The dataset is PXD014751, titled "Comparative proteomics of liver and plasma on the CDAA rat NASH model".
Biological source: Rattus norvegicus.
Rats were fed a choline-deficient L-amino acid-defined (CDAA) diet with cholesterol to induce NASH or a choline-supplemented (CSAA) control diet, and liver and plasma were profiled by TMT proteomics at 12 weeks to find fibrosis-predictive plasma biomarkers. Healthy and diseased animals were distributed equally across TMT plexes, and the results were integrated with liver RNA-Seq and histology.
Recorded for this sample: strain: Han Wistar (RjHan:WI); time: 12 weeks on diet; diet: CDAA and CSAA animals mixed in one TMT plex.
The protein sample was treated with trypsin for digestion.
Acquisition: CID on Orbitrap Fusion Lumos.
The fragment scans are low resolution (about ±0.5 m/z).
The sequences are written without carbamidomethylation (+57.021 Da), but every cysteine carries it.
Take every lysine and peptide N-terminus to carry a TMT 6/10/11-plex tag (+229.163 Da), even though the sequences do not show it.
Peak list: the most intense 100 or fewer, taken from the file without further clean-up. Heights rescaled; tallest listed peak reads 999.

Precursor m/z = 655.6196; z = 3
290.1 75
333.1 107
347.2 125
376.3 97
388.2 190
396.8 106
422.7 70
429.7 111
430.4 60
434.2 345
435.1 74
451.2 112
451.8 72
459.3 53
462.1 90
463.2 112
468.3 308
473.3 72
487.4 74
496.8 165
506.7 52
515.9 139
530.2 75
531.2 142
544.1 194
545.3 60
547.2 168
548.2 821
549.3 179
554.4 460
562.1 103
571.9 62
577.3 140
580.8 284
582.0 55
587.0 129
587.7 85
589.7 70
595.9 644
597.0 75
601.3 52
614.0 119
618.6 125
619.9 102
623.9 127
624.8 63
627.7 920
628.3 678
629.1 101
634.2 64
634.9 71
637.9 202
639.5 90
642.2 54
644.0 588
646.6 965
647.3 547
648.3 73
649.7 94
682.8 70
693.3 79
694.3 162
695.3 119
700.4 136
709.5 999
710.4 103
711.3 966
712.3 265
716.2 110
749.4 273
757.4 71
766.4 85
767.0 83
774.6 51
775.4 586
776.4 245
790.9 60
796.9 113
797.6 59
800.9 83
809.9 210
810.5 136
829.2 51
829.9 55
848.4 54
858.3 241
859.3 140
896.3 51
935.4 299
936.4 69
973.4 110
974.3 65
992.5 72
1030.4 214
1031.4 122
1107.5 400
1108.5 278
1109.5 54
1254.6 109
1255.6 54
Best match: TSEVECGDFYNSGDR - confident, 99%
Modified residues: only the fixed ones | Theoretical neutral mass: 1963.8421 Da | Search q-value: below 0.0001 | Taxon: Rattus norvegicus | Measured neutral mass: 1963.837 Da
Ion assignments: 290.1 (y2); 347.2 (y3); 434.2 (y4); 548.2 (y5); 711.3 (y6); 858.3 (y7); 429.7 (y7 2+); 973.4 (y8); 487.4 (y8 2+); 1030.4 (y9); 515.9 (y9 2+); 595.9 (y10 2+); 547.2 (b3); 775.4 (b5); 935.4 (b6); 468.3 (b6 2+); 992.5 (b7); 496.8 (b7 2+); 1107.5 (b8); 554.4 (b8 2+); 1254.6 (b9); 627.7 (b9 2+); 709.5 (b10 2+); 766.4 (b11 2+); 809.9 (b12 2+); 693.3 (y6-H2O); 694.3 (y6-NH3); 506.7 (y9-H2O 2+); 700.4 (b10-H2O 2+); 800.9 (b12-H2O 2+); 649.7 (precursor-H2O 3+); 435.1 (y4 13C); 549.3 (y5 13C); 712.3 (y6 13C); 776.4 (b5 13C); 859.3 (y7 13C); 936.4 (b6 13C); 974.3 (y8 13C); 1031.4 (y9 13C); 1108.5 (b8 13C); 1255.6 (b9 13C)